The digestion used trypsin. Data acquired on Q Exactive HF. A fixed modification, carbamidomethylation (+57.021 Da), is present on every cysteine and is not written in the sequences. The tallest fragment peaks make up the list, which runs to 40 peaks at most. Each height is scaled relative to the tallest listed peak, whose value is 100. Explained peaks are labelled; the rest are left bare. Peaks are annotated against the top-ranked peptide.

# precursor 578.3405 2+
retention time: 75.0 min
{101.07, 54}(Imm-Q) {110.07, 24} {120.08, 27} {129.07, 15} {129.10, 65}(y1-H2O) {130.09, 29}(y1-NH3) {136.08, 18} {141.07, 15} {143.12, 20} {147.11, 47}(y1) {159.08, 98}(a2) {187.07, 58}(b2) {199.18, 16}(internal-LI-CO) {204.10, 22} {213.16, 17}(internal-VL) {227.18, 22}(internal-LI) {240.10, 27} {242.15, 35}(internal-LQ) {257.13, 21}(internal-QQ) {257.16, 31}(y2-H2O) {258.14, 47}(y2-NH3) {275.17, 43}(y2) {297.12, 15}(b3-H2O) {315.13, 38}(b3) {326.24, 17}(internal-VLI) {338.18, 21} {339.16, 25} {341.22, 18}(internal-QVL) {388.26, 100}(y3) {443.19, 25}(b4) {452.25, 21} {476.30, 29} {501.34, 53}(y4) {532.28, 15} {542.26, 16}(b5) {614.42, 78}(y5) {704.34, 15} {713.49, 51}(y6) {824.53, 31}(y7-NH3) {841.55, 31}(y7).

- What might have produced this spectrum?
  DAQQVLILQK
Certainty: 99%

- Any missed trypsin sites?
  The peptide contains none.

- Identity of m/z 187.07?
  The signal at m/z 187.07 is annotated b2: the first 2 residues (DA), charge 1+.